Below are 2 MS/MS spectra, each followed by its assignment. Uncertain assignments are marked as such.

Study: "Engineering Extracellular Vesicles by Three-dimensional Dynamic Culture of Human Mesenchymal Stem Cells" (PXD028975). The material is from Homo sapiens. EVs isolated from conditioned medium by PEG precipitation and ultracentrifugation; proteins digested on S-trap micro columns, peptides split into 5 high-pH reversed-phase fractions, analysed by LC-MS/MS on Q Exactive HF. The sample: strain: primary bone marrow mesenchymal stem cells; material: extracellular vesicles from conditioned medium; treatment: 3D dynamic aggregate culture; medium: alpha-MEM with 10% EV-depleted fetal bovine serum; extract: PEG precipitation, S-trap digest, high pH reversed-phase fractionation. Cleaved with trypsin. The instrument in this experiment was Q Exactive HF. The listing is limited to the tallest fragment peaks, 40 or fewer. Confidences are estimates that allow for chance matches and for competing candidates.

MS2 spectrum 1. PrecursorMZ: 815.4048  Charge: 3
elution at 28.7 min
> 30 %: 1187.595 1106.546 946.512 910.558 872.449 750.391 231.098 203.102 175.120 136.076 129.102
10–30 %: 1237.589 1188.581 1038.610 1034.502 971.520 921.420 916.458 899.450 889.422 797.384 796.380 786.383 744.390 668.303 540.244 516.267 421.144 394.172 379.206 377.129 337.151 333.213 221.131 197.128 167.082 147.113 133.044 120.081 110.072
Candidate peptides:
- TEIDKPSQMQVTDVQD[Dehydrated]NSISVK: outside chance
- TEIDKPSQMQVTDVQDNS[Dehydrated]ISVK: outside chance
These differ only in where the modification sits.
Peak annotations (top candidate): y1-H2O 129.10 | y1 147.11 | a2 203.10 | b2 231.10 | y3 333.21 | y7 744.39 | y8 872.45 | b8 899.45 | y9 971.52 | y11 1187.60

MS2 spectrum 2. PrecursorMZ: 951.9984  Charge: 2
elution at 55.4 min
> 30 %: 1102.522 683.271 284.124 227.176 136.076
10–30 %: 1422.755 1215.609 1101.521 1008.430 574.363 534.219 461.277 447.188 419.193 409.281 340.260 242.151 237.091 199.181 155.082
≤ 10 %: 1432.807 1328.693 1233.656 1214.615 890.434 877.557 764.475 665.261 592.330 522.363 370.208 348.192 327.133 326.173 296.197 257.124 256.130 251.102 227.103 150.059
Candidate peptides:
- LLLQQVSLPEVPGEYSM: probable
Formula: C86H139N19O27S
Cleavages seen: 6 of 16
Termini: one end was not made by the enzyme
Peak annotations: immonium Y 136.08 | y1 150.06 | a2 199.18 | b2 227.18 | y2 237.09 | PGE internal 284.12 | PEV internal 326.17 | b3 340.26 | LQQ internal 370.21 | PGEY internal 447.19 | PGEYS internal 534.22 | y6-H2O 665.26 | y6 683.27 | b7-H2O 764.48 | b8-H2O 877.56 | y9 1008.43